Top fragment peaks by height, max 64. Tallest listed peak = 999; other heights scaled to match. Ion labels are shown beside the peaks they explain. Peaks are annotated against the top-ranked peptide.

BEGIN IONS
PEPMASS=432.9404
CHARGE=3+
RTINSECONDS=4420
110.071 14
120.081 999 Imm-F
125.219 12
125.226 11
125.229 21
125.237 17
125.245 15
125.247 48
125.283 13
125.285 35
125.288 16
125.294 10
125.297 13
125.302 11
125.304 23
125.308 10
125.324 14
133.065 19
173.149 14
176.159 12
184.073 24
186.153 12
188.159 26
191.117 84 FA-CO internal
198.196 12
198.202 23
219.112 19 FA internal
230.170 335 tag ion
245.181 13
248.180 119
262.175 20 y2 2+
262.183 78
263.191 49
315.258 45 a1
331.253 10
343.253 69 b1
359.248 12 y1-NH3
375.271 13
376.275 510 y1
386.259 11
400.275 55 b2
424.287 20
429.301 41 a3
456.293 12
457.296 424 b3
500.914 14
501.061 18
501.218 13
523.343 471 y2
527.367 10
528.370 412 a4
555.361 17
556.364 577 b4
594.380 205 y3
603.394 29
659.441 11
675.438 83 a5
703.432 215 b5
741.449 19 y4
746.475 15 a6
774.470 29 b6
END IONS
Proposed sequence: [+229.1629]-IGGVFAFK[+229.1629]
Estimated probability: 99%
Modifications: a TMT 6/10/11-plex tag on the N-terminus and a TMT 6/10/11-plex tag on K8
Formula: C58[13C]8H103N11[15N]2O13
Mass error: -1.1 ppm
Share of listed intensity explained: 84%
Bonds covered: 7 of 7
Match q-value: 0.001
Source protein: Sterol carrier protein 2b (scp2b, A0A8C5D0G5)
Protein's organism: Gadus morhua
Precursor neutral mass: 1295.799 Da

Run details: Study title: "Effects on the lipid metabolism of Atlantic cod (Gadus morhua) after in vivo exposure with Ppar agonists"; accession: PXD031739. Source organism: Gadus morhua. Sample details: material: liver. The peptides come from proteins digested with trypsin. Instrument used: Q Exactive. Fragmentation used: HCD.